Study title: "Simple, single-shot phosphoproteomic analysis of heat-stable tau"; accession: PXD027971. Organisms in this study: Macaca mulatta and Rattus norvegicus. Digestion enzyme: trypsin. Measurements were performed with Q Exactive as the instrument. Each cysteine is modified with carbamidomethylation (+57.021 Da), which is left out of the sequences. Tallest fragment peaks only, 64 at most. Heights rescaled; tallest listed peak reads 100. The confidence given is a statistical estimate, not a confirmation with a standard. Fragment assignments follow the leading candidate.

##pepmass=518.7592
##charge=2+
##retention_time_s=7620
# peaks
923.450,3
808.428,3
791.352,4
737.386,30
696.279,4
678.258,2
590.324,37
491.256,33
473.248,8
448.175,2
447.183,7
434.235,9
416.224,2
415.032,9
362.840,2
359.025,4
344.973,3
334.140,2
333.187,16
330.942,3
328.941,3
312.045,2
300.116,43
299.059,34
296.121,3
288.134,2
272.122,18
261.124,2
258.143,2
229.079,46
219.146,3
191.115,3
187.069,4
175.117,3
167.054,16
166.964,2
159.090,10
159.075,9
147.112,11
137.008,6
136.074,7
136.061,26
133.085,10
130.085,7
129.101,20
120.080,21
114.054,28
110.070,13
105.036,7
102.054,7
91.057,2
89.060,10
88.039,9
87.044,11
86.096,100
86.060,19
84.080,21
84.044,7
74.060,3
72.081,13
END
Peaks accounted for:
147.112  y1 +K
333.187  y2 +W
434.235  y3 +T
491.256  y4 +G
590.324  y5 +V
737.386  y6 +F
808.428  y7 +A
923.450  y8 +D
114.054  b1 +(+42.01)-A
229.079  b2 +D
300.116  b3 +A
447.183  b4 +F
129.101  y1-H2O
130.085  y1-NH3
416.224  y3-H2O
473.248  y4-H2O
86.060  a1
272.122  a3
159.075  int GT
187.069  int DA
258.143  int VGT
288.134  int TW
72.081  immonium V
74.060  immonium T
84.080  immonium K-NH3
88.039  immonium D
120.080  immonium F
159.090  immonium W
Proposed peptides:
  (+42.01)-ADAFVGTWK, 99%
Theoretical neutral mass: 1035.5025 Da
Cleavages seen: 8 of 8
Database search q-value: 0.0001
Protein match: Fatty acid-binding protein, heart (Fabp3, P07483)
Taxon: Rattus norvegicus
Observed mass: 1035.504 Da